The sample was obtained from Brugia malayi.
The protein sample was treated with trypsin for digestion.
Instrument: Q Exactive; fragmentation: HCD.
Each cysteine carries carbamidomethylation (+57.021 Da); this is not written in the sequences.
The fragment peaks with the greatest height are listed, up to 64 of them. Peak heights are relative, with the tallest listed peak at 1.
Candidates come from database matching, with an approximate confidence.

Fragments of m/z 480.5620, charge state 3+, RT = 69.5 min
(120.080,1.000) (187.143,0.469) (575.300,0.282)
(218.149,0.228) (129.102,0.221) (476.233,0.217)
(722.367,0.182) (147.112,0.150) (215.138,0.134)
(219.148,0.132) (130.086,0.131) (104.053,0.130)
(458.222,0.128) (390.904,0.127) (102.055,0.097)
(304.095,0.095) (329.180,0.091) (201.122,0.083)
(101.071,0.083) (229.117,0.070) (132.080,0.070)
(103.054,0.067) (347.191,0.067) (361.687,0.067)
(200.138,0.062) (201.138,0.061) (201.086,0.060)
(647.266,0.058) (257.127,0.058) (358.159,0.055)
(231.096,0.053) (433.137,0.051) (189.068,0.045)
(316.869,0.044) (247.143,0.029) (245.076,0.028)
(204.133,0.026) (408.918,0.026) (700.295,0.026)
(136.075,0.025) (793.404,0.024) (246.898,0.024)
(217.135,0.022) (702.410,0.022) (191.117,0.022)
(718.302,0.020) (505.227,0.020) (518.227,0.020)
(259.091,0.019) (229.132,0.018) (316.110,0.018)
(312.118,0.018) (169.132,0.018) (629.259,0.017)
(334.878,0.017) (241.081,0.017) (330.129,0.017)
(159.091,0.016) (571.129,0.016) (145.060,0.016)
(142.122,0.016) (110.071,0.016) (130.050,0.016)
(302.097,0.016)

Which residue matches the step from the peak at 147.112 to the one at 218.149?
A difference of 71.037 is observed; it matches alanine (A), residue mass 71.037.

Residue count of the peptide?
The peptide is 13 residues long.

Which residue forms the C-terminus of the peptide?
That is lysine (K).

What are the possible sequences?
TLMGDEAFVEEAK
Reliability: very high, 99%

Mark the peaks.
120.080: Imm-F, 187.143: a2+, 575.300: y5+, 218.149: y2+, 129.102: y1-H2O+, 476.233: y4+, 722.367: y6+, 147.112: y1+, 215.138: b2+, 219.148: int FV-CO, 130.086: y1-NH3+, 104.053: Imm-M, 458.222: y4-H2O+, 102.055: Imm-E, 304.095: int MGD, 329.180: y3-H2O+, 201.122: y2-NH3+, 229.117: int VE, 347.191: y3+, 361.687: y6++, 200.138: y2-H2O+, 201.086: int EA, 647.266: b6+, 358.159: int VEE, 231.096: int EE-CO, 433.137: int MGDE, 189.068: int MG, 247.143: int FV, 245.076: int DE, 700.295: b7-H2O+, 793.404: y7+, 718.302: b7+, 505.227: int FVEE, 518.227: b5+, 259.091: int EE, 316.110: int DEA, 312.118: int EEA-H2O, 629.259: b6-H2O+, 241.081: int EE-H2O, 330.129: int EEA, 302.097: int GDE

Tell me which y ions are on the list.
y1, y2, y3, y4, y5, y6 and y7.

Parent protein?
Gamma-glutamyl transpeptidase (O97392), residues 344 to 356; number of other genes with the same peptide: 1.

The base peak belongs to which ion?
For m/z 120.080, the assignment is Imm-F: the immonium ion of phenylalanine.

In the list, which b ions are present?
b2, b5, b6 and b7.